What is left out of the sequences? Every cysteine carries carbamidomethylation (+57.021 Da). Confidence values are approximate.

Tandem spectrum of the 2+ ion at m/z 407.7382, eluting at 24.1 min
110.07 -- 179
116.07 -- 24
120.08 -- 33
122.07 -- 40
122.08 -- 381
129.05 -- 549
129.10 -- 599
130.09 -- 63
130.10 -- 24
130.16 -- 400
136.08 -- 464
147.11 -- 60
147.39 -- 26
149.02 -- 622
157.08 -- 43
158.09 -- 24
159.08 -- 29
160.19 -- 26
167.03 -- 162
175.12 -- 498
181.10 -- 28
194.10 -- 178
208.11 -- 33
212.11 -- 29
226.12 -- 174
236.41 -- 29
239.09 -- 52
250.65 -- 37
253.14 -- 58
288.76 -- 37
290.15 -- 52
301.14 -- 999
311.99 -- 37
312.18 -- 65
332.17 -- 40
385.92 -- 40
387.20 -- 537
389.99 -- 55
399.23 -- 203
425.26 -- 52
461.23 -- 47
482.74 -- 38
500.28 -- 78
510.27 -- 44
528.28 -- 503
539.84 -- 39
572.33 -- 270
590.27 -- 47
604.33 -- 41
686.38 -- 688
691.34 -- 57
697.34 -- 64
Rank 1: KNFLHR [70%]; or KNFIHR [25%]
Annotation for the first candidate:
y1 +R: 175.12
y2 +H: 312.18
y3 +L: 425.26
y4 +F: 572.33
y5 +N: 686.38
y1-NH3: 158.09
b2-NH3: 226.12
precursor-NH3 2+: 399.23
immonium H: 110.07
immonium F: 120.08

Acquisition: The sample was prepared from Homo sapiens. Proteins were cut into peptides with trypsin. Fragmentation type: HCD.